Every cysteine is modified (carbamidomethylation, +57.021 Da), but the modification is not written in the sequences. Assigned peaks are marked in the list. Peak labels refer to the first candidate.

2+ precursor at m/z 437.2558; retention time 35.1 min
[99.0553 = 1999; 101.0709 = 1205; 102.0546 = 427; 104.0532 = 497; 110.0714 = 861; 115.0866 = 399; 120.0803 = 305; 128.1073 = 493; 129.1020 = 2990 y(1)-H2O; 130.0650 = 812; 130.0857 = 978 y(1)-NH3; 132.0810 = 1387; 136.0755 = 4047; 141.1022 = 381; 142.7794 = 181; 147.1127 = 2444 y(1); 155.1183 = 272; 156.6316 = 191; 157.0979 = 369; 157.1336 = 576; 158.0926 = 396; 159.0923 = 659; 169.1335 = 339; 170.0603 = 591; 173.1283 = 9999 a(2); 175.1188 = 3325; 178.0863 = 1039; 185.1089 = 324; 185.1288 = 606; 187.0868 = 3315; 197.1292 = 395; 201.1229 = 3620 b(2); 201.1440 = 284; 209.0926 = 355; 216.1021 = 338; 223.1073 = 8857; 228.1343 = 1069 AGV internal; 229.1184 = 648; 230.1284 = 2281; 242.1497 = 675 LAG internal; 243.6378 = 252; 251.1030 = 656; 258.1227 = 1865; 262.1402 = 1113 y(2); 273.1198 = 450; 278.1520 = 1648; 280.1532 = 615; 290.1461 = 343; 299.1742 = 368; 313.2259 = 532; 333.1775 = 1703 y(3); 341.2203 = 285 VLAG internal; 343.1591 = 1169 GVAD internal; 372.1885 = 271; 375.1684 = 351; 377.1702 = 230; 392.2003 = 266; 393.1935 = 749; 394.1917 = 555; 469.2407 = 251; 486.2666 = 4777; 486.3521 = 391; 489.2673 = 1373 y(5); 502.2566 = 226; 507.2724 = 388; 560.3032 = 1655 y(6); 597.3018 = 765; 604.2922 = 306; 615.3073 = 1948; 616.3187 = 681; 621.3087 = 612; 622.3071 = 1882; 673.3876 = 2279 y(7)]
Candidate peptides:
* TVLAGVADK (99%)
Modified residues: none
Theoretical neutral mass: 872.4967 Da
Share of listed intensity explained: 34%
Bond coverage: 6 of 8
Measured neutral mass: 872.497 Da
Termini: one end was not made by the enzyme

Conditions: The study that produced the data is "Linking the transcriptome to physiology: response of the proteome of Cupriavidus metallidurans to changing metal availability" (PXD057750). Organism(s): Cupriavidus metallidurans CH34. Digested with trypsin. Instrument = Orbitrap Exploris 480; fragmentation = HCD.